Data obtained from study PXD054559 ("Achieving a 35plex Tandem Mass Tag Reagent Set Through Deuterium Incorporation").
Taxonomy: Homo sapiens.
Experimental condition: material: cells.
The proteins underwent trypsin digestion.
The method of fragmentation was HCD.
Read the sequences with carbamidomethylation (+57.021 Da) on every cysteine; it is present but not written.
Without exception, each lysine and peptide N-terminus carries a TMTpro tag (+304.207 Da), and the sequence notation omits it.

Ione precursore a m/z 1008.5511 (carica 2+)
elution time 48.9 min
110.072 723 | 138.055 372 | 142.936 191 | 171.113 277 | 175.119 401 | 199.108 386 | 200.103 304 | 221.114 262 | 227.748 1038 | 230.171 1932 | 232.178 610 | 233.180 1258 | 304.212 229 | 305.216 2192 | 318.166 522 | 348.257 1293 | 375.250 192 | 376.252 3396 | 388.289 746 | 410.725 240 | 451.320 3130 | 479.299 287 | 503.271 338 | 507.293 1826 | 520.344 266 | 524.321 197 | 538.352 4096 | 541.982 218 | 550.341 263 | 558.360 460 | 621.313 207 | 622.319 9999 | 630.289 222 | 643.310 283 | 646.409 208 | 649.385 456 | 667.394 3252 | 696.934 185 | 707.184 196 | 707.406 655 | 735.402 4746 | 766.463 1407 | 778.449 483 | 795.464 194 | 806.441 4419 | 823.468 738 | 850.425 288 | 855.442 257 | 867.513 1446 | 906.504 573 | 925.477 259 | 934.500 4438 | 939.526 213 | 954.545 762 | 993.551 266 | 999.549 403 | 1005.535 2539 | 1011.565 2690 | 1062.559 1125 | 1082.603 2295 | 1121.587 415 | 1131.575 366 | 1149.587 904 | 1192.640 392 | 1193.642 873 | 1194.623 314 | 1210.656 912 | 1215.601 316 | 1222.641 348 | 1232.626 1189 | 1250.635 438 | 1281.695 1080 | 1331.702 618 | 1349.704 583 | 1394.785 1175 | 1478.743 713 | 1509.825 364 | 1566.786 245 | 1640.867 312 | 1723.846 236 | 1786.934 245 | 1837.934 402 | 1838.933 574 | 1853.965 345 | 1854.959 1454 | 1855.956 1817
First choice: AMDLAQAGSTVESK [99%]
PTMs: only the fixed ones; Formula: C73[13C]14H148N18[15N]4O29S; Calculated mass: 2015.0854 Da; Precursor mass error: +1.1 ppm; Matched intensity: 76%; Backbone bonds with an ion: 13 of 13; Source protein: RRP12-like protein (RRP12, Q5JTH9); Location: 600-613; Protein's organism: Homo sapiens; Stretches of unproven order: none
Matched peaks: 451.320 y1, 538.352 y2, 667.394 y3, 766.463 y4, 867.513 y5, 954.545 y6, 1011.565 y7, 1082.603 y8, 1210.656 y9, 1281.695 y10, 1394.785 y11, 376.252 b1, 507.293 b2, 622.319 b3, 735.402 b4, 806.441 b5, 934.500 b6, 1005.535 b7, 1062.559 b8, 1149.587 b9, 1250.635 b10, 1349.704 b11, 1478.743 b12, 520.344 y2-18, 649.385 y3-18, 993.551 y7-18, 1192.640 y9-18, 1193.642 y9-17, 1131.575 b9-18, 1232.626 b10-18, 1331.702 b11-18, 348.257 a1, 479.299 a2, 707.406 a4, 778.449 a5, 906.504 a6, 1222.641 a10, 999.549 parent-18(2+), 200.103 int(AQ), 305.216 cleaved tag